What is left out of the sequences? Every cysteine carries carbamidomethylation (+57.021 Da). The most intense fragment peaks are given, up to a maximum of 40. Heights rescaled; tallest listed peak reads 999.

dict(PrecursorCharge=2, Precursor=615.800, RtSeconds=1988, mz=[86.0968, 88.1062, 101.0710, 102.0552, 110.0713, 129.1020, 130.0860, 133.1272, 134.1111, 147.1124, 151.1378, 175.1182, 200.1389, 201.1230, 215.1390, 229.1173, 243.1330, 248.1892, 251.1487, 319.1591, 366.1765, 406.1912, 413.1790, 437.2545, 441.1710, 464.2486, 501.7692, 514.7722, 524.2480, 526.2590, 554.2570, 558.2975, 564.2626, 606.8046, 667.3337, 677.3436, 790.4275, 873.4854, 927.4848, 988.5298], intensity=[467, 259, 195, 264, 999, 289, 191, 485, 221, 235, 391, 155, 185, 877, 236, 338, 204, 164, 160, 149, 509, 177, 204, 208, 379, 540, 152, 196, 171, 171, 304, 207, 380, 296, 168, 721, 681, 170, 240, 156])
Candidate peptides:
#1 DSTHLLSASGDK (0.99)
Formula: C50H83N15O21; Calculated mass: 1229.5888 Da; Matched intensity: 63%; Bonds covered: 8 of 11; Precursor neutral mass: 1229.585 Da; Stretches of unproven order: D1-S2, S7-A8, G10-D11
Fragment matches:
m/z 110.0713: imm. H
m/z 201.1230: int. LS
m/z 677.3436: y7
m/z 790.4275: y8
m/z 464.2486: y9^2
m/z 86.0968: imm. L/I
m/z 564.2626: y6
m/z 441.1710: b4
m/z 554.2570: b5
m/z 606.8046: prec-H2O^2
m/z 129.1020: y1-H2O
m/z 927.4848: y9
m/z 147.1124: y1
m/z 413.1790: a4
m/z 514.7722: y10^2
m/z 130.0860: y1-NH3
m/z 406.1912: y4
m/z 526.2590: a5
m/z 667.3337: b6
m/z 251.1487: int. HL
m/z 319.1591: y3

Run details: Organism(s): Homo sapiens. Sample details: strain: HCA2-hTert; material: primary fibroblasts; genotype: wild type; treatment: heavy SILAC labeling (13C6 Arg, 13C6 Lys); time: 4 days of labeling; medium: SILAC MEM with 15% dialyzed FBS; setting: confluent quiescent culture; fraction: 2. Fragmented by HCD.